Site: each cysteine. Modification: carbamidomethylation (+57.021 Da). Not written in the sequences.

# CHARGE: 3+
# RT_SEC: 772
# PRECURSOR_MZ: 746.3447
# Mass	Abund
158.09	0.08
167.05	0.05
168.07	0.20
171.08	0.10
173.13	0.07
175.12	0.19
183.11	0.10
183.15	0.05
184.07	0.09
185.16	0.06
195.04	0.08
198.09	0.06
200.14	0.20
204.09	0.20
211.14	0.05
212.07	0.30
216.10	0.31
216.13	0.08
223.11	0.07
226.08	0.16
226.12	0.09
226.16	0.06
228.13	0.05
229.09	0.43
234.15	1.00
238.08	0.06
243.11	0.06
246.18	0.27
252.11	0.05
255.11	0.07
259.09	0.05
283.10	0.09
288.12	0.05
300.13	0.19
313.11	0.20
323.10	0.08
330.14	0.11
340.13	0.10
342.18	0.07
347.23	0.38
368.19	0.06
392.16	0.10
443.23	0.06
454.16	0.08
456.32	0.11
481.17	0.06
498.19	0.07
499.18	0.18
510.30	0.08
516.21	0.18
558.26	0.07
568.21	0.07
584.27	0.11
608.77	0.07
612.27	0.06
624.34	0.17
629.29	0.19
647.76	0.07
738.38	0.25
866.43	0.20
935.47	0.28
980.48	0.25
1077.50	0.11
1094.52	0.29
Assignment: ADTNNINNASQNNQNNYISK
Chance of being right: 0.99
Modified residues: none
Matched intensity: 45%
Bonds covered: 11 of 19
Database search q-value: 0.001
Protein: Uncharacterized protein (PF3D7_1036900, A0A143ZYL5)
Protein's organism: Plasmodium falciparum
Measured neutral mass: 2236.012 Da
Order taken from the database: A1-T3, N7-Q11, S19-K20
Interpreted peaks:
ion	m/z
y2-H2O+	216.13
y2+	234.15
b3+	288.12
int(NNA)	300.13
int(TNN)	330.14
int(NNI)	342.18
y3+	347.23
int(NNY)	392.16
int(TNNI)	443.23
b5-H2O+	498.19
b5-NH3+	499.18
y4+	510.30
b5+	516.21
b6-NH3+	612.27
y5+	624.34
b6+	629.29
y6+	738.38
y7+	866.43
y8+	980.48
y9-NH3+	1077.50
y9+	1094.52

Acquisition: Origin (species): Plasmodium falciparum 3D7. Conditions of this sample: strain: 3D7; genotype: PfMed31 HA-tagged; treatment: bait: PfMed31-HA. Proteins were subjected to digestion with trypsin. Acquisition was done on Q Exactive.